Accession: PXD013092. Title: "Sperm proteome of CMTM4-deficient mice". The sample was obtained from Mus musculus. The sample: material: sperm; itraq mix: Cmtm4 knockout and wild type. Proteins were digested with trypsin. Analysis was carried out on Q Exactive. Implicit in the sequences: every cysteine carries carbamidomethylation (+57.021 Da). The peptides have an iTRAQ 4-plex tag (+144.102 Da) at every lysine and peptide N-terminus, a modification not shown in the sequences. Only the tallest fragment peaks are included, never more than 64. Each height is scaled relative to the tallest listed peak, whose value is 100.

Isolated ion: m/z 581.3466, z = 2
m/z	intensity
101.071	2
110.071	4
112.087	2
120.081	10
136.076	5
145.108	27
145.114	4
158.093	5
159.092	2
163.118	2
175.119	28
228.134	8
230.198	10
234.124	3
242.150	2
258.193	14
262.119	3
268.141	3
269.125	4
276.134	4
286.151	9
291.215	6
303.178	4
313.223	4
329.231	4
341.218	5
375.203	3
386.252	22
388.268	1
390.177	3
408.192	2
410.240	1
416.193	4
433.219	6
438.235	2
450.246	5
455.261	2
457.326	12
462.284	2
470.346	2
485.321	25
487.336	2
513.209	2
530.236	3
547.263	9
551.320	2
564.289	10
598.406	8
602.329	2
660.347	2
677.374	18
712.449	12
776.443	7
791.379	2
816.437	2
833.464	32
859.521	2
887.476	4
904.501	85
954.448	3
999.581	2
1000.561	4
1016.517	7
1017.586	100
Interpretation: LAGVINFQR
Certainty: near certain
Modified residues: only the fixed ones | Monoisotopic mass: 1160.6788 Da | Precursor error: -0.1 ppm | Intensity explained: 69% | Bond coverage: 8 of 8 | Protein match: 26S proteasome non-ATPase regulatory subunit 12 (Psmd12, Q9D8W5) | Residues: 409-417 | Observed mass: 1160.679 Da
Interpreted peaks:
101.07,Imm-Q
112.09,Imm-R-NH3
120.08,Imm-F
145.11,tag ion
158.09,y1-NH3+
175.12,y1+
228.13,internal IN
230.20,a1+
234.12,internal NF-CO
258.19,b1+
262.12,internal NF
276.13,internal FQ
286.15,y2-NH3+
303.18,y2+
329.23,b2+
341.22,internal AGVI
375.20,internal INF
386.25,b3+
390.18,internal NFQ
433.22,y3-NH3+
450.25,y3+
457.33,a4+
485.32,b4+
547.26,y4-NH3+
564.29,y4+
598.41,b5+
660.35,y5-NH3+
677.37,y5+
712.45,b6+
776.44,y6+
816.44,y7-NH3+
833.46,y7+
859.52,b7+
887.48,y8-NH3+
904.50,y8+